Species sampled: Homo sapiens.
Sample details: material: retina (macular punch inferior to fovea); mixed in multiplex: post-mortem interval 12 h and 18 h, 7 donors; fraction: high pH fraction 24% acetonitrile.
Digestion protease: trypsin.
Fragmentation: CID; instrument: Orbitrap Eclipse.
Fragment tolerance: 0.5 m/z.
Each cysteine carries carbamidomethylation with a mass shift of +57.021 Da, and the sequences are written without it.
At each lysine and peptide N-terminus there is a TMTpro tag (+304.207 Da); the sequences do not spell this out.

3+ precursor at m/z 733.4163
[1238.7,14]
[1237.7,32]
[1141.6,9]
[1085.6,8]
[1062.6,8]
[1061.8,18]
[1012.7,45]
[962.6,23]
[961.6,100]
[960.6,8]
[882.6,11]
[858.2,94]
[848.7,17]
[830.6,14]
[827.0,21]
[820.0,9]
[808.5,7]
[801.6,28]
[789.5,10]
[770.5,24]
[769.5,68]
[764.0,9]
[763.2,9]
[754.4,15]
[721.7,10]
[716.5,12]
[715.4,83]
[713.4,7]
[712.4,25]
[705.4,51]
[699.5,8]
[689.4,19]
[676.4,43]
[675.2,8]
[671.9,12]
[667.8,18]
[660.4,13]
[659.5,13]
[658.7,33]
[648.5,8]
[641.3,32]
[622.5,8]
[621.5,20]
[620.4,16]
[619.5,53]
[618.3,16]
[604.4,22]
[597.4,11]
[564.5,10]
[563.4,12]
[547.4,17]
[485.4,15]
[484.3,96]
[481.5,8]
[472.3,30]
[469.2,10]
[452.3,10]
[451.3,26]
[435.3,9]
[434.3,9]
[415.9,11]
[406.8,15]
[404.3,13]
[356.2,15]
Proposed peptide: NQLSTLPEELGDLPLVR
Estimated confidence: 99%
Other candidates: none
Calculated monoisotopic mass: 2197.2279 Da | Precursor error: -0.4 ppm | Bonds covered: 8 of 16 | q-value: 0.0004 | Neutral mass: 2197.227 Da | Residues the ladder does not order: N1-Q2, L3-L6, P7-E9, P14-V16
Matched peaks: y4 = 484.3 | y4 M+1 = 485.4 | b2 = 547.4 | y5 = 597.4 | y11++ = 619.5 | b9++ = 658.7 | y6 = 712.4 | y6 M+1 = 713.4 | b10++ = 715.4 | y7 = 769.5 | y7 M+1 = 770.5 | b12++ = 801.6 | b5-H2O = 830.6 | b13++ = 858.2 | y8 = 882.6 | b6 = 961.6 | b6 M+1 = 962.6 | b16++ = 1012.7 | y11 = 1237.7 | y11 M+1 = 1238.7